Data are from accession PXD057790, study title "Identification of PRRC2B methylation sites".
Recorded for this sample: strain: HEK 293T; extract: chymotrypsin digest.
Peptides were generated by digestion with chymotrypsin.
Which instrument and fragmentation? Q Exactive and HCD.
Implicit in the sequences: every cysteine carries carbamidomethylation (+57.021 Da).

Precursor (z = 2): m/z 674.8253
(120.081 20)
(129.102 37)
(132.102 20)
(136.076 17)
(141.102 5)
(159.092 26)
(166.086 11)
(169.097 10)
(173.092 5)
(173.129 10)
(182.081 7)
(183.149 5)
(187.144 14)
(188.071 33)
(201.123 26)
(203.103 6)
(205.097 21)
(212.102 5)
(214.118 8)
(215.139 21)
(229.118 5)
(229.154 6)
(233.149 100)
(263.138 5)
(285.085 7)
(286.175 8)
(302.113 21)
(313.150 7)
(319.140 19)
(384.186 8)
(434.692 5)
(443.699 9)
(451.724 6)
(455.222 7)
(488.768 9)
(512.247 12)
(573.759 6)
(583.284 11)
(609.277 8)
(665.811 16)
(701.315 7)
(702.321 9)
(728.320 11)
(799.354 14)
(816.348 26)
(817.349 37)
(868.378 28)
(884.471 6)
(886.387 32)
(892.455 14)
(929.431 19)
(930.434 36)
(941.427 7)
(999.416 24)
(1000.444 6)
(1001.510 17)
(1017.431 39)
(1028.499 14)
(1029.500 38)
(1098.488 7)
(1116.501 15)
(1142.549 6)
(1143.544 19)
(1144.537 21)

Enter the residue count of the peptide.
It has 14 residues.

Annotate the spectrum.
132.102	y1
141.102	a2
169.097	b2
215.139	y2-18
233.149	y2
313.150	b4
384.186	b5
455.222	b6
512.247	internal PGSAAQ
583.284	b7
665.811	precursor-18(2+)
799.354	b9
868.378	b10-18
886.387	b10
999.416	b11-18
1017.431	b11
1098.488	b12-18
1116.501	b12

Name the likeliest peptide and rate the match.
APGSAAQTN[Deamidated]SMVTL
Est. probability: 0.95